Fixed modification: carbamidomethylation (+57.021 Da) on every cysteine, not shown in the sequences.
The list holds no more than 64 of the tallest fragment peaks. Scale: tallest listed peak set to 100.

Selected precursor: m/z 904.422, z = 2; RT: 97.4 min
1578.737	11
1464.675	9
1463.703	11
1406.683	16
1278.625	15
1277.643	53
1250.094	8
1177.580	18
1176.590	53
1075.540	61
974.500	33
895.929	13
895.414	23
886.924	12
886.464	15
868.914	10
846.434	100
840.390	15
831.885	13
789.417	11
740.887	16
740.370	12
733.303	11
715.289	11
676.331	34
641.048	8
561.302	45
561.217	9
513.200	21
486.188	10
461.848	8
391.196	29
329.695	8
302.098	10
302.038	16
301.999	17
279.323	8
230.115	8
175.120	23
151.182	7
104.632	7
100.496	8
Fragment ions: 175.120 [y1]; 230.115 [b3]; 302.098 [DGE internal]; 391.196 [y3]; 513.200 [b6-H2O]; 561.302 [y5]; 676.331 [y6]; 715.289 [b8-H2O]; 733.303 [b8]; 789.417 [y7]; 831.885 [y16-NH3(2+)]; 840.390 [y16(2+)]; 846.434 [y8]; 868.914 [y17(2+)]; 895.414 [prec-H2O(2+)]; 974.500 [y9]; 1075.540 [y10]; 1176.590 [y11]; 1277.643 [y12]; 1406.683 [y13]; 1463.703 [y14]; 1578.737 [y15]
Top candidate: AGTDGETTTQGLDGLSER - 99%
Mods: none; Molecular formula: C71H118N22O33; Monoisotopic mass: 1806.8232 Da; Explained intensity: 73%; Cleavages seen: 15 of 17; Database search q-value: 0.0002; Protein match: Fructose-bisphosphate aldolase C (ALDOC, P09972); Position in protein: 117-134; Species: Homo sapiens; Measured neutral mass: 1806.829 Da; Specificity: one end was not made by the enzyme

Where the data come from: Sample source (organism): Homo sapiens. The sample: run type: pooled QC; method: Q Exactive HF-X, label-free data-dependent acquisition, unfractionated. enzyme=trypsin. Fragmentation was done with HCD.